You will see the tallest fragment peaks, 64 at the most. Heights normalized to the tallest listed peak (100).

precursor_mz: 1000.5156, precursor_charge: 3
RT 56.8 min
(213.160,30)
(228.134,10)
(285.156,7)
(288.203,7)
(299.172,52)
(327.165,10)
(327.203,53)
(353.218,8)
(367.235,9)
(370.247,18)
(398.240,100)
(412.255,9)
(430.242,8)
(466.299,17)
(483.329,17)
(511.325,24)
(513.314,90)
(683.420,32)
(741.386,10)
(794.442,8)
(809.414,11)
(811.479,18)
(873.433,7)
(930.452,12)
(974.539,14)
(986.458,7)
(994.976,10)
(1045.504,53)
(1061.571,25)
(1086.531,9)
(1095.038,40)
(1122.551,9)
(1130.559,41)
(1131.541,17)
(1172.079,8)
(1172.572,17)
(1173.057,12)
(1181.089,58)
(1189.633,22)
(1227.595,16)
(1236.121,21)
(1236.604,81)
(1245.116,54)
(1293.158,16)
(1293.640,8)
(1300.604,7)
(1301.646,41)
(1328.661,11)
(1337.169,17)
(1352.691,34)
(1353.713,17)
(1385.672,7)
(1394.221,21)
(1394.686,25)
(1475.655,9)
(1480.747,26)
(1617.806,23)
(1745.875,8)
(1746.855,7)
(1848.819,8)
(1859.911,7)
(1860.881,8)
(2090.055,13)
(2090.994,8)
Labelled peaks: b2 = 213.160; int LN = 228.134; y2 = 288.203; int LNA = 299.172; b3 = 327.203; a4 = 370.247; b4 = 398.240; int LNAI = 412.255; a5 = 483.329; b5 = 511.325; y4 = 513.314; y6 = 683.420; b8-NH3 = 794.442; y13^2 = 809.414; b8 = 811.479; y15^2 = 873.433; y16^2 = 930.452; y8 = 974.539; y17-NH3^2 = 986.458; y17^2 = 994.976; y18^2 = 1045.504; y9 = 1061.571; b20-NH3^2 = 1086.531; b20^2 = 1095.038; y20^2 = 1130.559; y21-H2O^2 = 1172.079; y21-NH3^2 = 1172.572; y21^2 = 1181.089; y10 = 1189.633; y22-H2O^2 = 1236.121; y22-NH3^2 = 1236.604; y22^2 = 1245.116; y23-NH3^2 = 1293.158; y23^2 = 1301.646; y24-NH3^2 = 1328.661; y24^2 = 1337.169; y11 = 1352.691; y25-NH3^2 = 1385.672; y12 = 1480.747; y13 = 1617.806; y15 = 1745.875; y16 = 1859.911
Sequences that fit: {"VLNAIQTAVTENGAHQYQSYQGLPQLR": "near certain"}
PTMs: none; Precursor mass error: -0.4 ppm; Bond coverage: 21 of 26; Observed mass: 2998.525 Da

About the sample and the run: Organism: Maribacter sp. MAR_2009_72. Sample conditions: strain: MAR_2009_72 (DSM 29384); material: cells; medium: HaHa_100V with 0.3 g/L casamino acids; treatment: galactose; dose: 2 g/L; time: harvest at OD600 0.25. Proteins were subjected to digestion with trypsin. How were the spectra acquired? On Q Exactive HF, using HCD.